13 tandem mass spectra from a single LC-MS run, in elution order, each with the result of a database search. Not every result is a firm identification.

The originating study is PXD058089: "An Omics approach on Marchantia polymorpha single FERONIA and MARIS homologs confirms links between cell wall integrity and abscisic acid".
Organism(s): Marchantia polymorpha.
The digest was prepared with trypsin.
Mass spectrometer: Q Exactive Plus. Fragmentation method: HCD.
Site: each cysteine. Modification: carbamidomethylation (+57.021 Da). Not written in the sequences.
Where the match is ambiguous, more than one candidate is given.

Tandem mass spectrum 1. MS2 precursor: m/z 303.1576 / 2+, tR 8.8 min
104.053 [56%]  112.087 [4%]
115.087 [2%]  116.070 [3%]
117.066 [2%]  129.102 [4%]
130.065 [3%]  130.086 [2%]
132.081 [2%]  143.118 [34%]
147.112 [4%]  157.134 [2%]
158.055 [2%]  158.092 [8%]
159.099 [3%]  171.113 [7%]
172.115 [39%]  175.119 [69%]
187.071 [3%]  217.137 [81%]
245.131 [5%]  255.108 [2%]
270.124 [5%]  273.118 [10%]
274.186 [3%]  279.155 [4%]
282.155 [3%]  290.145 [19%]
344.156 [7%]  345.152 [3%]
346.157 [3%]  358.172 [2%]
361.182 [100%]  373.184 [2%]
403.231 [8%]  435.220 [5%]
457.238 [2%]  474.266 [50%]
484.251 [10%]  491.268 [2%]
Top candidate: no reliable match

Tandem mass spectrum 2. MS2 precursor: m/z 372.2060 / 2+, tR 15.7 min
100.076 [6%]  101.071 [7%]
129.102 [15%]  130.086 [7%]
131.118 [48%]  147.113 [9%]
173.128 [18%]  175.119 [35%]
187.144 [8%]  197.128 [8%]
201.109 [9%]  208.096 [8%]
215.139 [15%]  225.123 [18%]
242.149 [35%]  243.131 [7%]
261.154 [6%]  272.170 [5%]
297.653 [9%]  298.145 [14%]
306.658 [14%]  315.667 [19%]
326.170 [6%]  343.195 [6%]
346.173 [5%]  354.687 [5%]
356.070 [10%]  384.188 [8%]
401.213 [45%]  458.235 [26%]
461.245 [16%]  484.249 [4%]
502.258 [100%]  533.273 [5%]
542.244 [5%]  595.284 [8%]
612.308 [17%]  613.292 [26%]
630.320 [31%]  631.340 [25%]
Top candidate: AGLTEPR, 0.35
What each peak is:
mz,ion
502.258,y4
401.213,y3
242.149,b3
175.119,y1
384.188,y3-NH3
101.071,a2
343.195,b4
272.170,y2
484.249,y4-H2O

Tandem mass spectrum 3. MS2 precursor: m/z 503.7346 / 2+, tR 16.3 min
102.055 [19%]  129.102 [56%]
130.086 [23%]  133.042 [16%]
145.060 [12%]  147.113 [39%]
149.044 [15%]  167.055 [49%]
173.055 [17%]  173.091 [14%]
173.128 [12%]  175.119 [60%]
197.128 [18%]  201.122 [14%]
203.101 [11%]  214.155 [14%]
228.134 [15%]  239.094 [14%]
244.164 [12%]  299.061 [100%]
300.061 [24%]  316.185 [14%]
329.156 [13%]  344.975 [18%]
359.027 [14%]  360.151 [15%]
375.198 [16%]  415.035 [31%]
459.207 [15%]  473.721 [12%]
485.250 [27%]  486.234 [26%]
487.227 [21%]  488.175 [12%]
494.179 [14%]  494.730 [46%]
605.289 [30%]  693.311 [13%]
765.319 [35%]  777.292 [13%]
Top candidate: QLCTEAER, 0.75
What each peak is:
mz,ion
175.119,y1
494.730,p-H2O 2+
765.319,y6
605.289,y5
486.234,y4-H2O
102.055,imm E
375.198,y3
133.042,imm C(cam)
214.155,a2

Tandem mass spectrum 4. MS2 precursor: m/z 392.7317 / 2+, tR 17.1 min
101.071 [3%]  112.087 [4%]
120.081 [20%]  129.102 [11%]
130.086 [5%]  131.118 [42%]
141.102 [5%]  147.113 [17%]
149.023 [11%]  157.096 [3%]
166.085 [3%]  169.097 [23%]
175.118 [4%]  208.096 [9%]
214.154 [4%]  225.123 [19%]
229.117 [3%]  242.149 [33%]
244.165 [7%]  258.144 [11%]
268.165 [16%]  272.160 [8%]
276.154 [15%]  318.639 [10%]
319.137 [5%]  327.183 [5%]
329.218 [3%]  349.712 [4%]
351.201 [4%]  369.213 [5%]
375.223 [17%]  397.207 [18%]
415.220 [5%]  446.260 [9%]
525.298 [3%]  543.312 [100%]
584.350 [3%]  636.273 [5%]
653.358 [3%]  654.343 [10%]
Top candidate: IQPAVEK, 0.90
Theoretical neutral mass: 783.4491 Da
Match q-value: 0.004
Species: Marchantia polymorpha
What each peak is:
mz,ion
543.312,y5
242.149,b2
169.097,internal PA
225.123,b2-NH3
397.207,internal PAVE
147.113,y1
375.223,y3
268.165,internal PAV
276.154,y2
258.144,y2-H2O
129.102,y1-H2O
654.343,y6-NH3
446.260,y4
272.160,y5 2+
130.086,y1-NH3
327.183,y6-H2O 2+
141.102,internal PA-CO
214.154,a2
525.298,y5-H2O
229.117,internal VE
101.071,imm Q
653.358,y6-H2O

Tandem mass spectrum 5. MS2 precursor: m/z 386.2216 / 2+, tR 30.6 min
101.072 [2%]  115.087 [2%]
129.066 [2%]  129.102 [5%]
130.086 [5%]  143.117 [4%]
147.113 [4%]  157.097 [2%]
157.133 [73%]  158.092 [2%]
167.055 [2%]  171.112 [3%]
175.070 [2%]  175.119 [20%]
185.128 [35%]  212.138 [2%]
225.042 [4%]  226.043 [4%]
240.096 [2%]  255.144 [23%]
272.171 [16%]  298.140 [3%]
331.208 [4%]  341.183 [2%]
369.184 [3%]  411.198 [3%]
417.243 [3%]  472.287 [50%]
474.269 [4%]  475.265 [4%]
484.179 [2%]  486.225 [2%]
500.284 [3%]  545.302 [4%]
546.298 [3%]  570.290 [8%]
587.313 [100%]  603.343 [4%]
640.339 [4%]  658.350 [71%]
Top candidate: LASDIPR, 0.85
Theoretical neutral mass: 770.4287 Da
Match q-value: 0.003
What each peak is:
mz,ion
587.313,y5
157.133,a2
658.350,y6
185.128,b2
255.144,y2-NH3
175.119,y1
272.171,y2
570.290,y5-NH3
640.339,y6-H2O
500.284,y4
158.092,y1-NH3

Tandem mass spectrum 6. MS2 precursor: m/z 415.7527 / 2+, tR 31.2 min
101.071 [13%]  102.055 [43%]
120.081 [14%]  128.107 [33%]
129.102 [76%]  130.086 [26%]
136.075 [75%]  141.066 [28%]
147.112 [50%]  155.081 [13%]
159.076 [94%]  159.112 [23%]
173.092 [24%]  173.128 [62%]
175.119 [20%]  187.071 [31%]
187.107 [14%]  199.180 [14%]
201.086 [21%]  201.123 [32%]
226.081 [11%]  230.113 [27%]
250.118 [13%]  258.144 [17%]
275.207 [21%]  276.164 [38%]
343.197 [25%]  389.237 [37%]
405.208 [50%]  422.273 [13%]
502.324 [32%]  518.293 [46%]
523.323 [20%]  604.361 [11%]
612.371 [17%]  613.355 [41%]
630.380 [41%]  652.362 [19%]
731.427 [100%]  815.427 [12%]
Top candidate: VTQLLEK, 0.90
Theoretical neutral mass: 829.4909 Da
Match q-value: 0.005
Species: Marchantia polymorpha
What each peak is:
mz,ion
731.427,y6
129.102,y1-H2O
173.128,a2
147.112,y1
102.055,imm E
630.380,y5
613.355,y5-NH3
389.237,y3
502.324,y4
201.123,b2
130.086,y1-NH3
343.197,internal TQL
612.371,y5-H2O
258.144,y2-H2O
101.071,imm Q
Probably mixed in: DAENYETFKK [z=3] - b2 187.071, y2 275.207, y3 422.273, y4 523.323, y5 652.362, y6 815.427

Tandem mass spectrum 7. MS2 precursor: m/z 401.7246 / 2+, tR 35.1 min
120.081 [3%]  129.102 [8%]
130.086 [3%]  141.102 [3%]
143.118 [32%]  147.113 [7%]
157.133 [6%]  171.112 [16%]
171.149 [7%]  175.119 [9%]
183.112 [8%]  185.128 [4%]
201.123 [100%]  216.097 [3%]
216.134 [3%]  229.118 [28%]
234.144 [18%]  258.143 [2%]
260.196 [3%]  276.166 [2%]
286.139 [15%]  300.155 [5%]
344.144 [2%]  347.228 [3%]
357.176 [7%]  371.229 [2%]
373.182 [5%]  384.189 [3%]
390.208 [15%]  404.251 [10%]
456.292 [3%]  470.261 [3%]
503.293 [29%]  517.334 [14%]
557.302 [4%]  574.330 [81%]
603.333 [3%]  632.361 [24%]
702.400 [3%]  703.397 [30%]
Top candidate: DLALNTR, 0.85
Theoretical neutral mass: 801.4345 Da
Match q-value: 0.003
What each peak is:
mz,ion
201.123,a2
574.330,y5
503.293,y4
229.118,b2
390.208,y3
175.119,y1
157.133,internal LA-CO
300.155,b3
373.182,y3-NH3
557.302,y5-NH3
185.128,internal LA
216.097,internal NT
276.166,y2

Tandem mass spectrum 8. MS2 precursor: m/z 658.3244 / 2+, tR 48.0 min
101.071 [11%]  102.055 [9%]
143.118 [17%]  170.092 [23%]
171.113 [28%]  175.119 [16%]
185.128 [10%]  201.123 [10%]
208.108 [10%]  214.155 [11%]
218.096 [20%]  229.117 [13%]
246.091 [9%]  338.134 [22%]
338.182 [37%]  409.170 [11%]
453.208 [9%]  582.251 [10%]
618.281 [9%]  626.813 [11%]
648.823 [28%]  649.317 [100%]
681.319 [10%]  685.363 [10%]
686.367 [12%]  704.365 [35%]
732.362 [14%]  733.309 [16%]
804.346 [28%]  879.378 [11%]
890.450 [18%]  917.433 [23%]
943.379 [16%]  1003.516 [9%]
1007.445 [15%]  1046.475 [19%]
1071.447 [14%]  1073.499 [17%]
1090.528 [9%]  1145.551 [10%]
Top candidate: AVVELADEENAR, 0.90
Theoretical neutral mass: 1314.6416 Da
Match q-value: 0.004
What each peak is:
mz,ion
649.317,p-H2O 2+
804.346,y7
171.113,b2
917.433,y8
1046.475,y9
143.118,a2
175.119,y1
733.309,y6
1145.551,y10
102.055,imm E
618.281,y5
Probably mixed in: NMQDM(+15.99)VEDYR [z=2] - b2 246.091, y2 338.182, y3 453.208, y4 582.251, y5 681.319, y7 943.379, y8 1071.447

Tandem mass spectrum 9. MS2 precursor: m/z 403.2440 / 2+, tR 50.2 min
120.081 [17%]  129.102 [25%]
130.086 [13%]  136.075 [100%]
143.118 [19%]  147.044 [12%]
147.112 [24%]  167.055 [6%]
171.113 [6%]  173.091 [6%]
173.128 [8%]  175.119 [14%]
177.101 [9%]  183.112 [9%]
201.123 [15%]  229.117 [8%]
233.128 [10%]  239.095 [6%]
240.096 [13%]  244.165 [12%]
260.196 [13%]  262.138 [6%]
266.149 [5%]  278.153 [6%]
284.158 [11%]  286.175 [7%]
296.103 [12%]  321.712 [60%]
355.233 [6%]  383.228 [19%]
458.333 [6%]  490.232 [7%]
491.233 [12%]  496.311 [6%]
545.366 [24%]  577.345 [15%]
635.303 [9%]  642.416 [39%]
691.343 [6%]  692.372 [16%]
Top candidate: YPSVVLK, 0.95
Theoretical neutral mass: 804.4745 Da
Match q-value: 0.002
Species: Marchantia polymorpha
What each peak is:
mz,ion
136.075,imm Y
321.712,y6 2+
642.416,y6
129.102,y1-H2O
147.112,y1
545.366,y5
383.228,internal PSVV
130.086,y1-NH3
260.196,y2
284.158,internal PSV
233.128,a2
286.175,internal SVV
458.333,y4
496.311,internal PSVVL
266.149,internal PSV-H2O

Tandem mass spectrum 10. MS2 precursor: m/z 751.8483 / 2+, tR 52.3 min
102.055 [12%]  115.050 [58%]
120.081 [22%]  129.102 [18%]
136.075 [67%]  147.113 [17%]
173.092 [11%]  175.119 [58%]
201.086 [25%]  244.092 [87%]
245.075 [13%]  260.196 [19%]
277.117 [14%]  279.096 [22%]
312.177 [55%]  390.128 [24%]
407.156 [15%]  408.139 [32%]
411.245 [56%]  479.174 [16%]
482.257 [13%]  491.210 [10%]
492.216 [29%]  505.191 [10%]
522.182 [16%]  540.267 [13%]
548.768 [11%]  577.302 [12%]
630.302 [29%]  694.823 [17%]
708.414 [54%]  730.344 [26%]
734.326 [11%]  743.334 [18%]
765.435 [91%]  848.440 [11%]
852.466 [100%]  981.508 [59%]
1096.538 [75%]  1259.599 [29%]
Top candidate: no reliable match

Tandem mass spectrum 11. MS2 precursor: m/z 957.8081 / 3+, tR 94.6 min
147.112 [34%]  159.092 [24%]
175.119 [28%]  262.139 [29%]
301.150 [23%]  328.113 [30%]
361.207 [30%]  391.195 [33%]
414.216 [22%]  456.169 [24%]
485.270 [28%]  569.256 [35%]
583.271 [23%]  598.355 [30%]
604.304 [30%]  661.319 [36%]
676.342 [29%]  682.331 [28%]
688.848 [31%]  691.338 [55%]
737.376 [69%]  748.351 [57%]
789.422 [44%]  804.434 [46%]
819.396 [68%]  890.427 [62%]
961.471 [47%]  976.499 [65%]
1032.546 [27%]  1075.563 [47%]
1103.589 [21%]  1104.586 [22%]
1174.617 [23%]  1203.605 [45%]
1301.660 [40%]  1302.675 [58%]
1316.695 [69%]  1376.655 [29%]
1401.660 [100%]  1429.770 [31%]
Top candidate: WVQYVLPEDNILPDDLAAASSAADAAR, 0.90
Theoretical neutral mass: 2870.4087 Da
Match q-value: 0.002
What each peak is:
mz,ion
1401.660,y15
819.396,y9
890.427,y10
748.351,y8
961.471,y11
789.422,b6
661.319,y7
569.256,internal PEDNI
391.195,internal VQY
328.113,internal PDD
676.342,b5
175.119,y1
159.092,imm W
456.169,internal PEDN
583.271,internal PDDLAA
301.150,internal AAAS
414.216,b3

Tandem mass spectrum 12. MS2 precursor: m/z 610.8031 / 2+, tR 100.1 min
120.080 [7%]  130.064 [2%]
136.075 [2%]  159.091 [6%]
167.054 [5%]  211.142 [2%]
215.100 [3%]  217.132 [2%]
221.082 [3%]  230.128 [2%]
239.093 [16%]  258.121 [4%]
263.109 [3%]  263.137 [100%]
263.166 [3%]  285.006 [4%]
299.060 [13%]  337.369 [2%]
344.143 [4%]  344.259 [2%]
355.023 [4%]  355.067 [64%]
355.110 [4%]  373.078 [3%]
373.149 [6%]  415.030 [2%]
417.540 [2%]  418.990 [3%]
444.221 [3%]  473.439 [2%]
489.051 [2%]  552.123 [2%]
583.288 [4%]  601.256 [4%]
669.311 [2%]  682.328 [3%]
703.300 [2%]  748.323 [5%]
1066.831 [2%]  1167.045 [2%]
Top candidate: unidentified

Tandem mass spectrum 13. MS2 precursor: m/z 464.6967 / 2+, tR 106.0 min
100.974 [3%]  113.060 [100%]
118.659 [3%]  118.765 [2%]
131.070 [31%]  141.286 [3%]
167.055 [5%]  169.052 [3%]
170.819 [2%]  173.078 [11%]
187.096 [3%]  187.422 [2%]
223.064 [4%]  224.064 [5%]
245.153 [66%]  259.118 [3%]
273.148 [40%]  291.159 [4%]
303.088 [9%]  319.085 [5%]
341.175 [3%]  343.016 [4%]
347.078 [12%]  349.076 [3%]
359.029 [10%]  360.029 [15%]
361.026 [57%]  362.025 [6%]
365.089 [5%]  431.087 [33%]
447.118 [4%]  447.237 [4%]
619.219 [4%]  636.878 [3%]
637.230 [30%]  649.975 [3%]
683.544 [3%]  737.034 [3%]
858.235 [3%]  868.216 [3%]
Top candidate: unassigned